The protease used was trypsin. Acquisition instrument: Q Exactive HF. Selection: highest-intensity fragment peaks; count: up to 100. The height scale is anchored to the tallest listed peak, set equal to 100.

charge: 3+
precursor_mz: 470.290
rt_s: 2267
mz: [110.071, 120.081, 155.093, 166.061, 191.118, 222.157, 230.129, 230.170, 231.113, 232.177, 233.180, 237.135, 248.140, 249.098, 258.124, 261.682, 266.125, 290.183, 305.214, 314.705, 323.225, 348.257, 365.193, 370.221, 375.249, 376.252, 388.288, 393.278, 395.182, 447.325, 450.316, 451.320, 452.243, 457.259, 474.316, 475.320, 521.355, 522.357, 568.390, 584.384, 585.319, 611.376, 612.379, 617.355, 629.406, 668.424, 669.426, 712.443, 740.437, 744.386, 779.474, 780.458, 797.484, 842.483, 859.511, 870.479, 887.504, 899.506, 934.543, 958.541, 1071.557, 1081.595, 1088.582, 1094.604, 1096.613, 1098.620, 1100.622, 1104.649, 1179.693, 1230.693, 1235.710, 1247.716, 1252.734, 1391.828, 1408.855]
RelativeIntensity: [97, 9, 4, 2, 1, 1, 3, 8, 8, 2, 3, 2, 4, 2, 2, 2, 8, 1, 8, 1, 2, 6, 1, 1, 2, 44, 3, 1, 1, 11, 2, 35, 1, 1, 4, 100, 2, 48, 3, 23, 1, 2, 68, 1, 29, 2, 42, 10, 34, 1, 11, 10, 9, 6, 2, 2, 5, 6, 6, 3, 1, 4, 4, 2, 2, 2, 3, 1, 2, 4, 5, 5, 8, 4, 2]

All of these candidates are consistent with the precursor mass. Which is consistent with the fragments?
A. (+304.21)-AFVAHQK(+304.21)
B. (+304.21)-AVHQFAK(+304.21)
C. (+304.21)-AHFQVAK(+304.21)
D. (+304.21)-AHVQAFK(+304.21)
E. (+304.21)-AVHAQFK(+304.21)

(B)
Matched b and y ions stand at 3 for A, 12 for B, 7 for C, 7 for D and 7 for E.

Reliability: very strong
Peak identities: 451.320 (y1) | 522.357 (y2) | 261.682 (y2²⁺) | 669.426 (y3) | 797.484 (y4) | 934.543 (y5) | 376.252 (b1) | 475.320 (b2) | 612.379 (b3) | 740.437 (b4) | 887.504 (b5) | 958.541 (b6) | 779.474 (y4-H2O) | 780.458 (y4-NH3) | 870.479 (b5-NH3) | 348.257 (a1) | 447.325 (a2) | 584.384 (a3) | 712.443 (a4) | 859.511 (a5) | 1408.855 (precursor) | 237.135 (VH internal) | 266.125 (HQ internal) | 365.193 (VHQ internal) | 110.071 (imm. H) | 120.081 (imm. F) | 305.214 (whole tag)